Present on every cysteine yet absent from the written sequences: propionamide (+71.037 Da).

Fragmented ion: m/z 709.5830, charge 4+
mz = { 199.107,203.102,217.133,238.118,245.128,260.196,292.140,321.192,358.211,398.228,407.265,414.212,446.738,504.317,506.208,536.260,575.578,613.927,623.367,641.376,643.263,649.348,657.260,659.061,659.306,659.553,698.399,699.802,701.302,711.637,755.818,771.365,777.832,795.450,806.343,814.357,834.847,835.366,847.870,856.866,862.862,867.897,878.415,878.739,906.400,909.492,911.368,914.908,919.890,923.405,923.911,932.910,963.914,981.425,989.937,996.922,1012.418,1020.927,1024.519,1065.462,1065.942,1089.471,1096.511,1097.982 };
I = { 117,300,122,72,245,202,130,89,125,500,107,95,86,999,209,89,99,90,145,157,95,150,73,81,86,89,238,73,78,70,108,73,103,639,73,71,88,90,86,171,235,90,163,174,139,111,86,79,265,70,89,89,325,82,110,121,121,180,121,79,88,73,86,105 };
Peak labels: 260.196 y2 +IK; 407.265 y3 +F; 504.317 y4 +P; 641.376 y5 +H; 321.192 y5 2+; 698.399 y6 +G; 795.450 y7 +P; 398.228 y7 2+; 909.492 y8 +N; 1024.519 y9 +D; 1096.511 y19 2+; 878.415 y23 3+; 659.061 y23 4+; 203.102 b2 +TT; 446.738 y8-NH3 2+; 292.140 int PGH; 358.211 int PFI; 536.260 int PGHPF; 649.348 int PGHPFI; 659.306 y23 4+ isotope; 659.553 y23 4+ 2nd isotope
Peptide call: TTPTGWTLDQCIQTGVDNPGHPFIK and a calcium ion in place of two protons (+37.947 Da), position not fixed by the fragments
Certainty: 40%
Close rivals: something unlisted (60%)

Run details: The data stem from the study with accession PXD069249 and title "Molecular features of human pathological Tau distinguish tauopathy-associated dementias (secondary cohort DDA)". Taxonomy: Homo sapiens. Pathological Tau was isolated from post-mortem brain tissue of people with different tauopathies to find disease-specific molecular features. This subset compares progressive supranuclear palsy, corticobasal degeneration and Pick's disease in one brain region (Brodmann area 39). Brain homogenised, sarkosyl-insoluble fraction isolated, FASP digestion with trypsin, C18 desalting; nanoLC (120 min gradient, C18) on Q Exactive, label-free DDA with HCD. The sample: material: brain tissue, Brodmann area 39; extract: sarkosyl-insoluble fraction; clinical group: Pick's disease. Cleaved with trypsin. The spectra come from Q Exactive HF, and fragmentation was by HCD.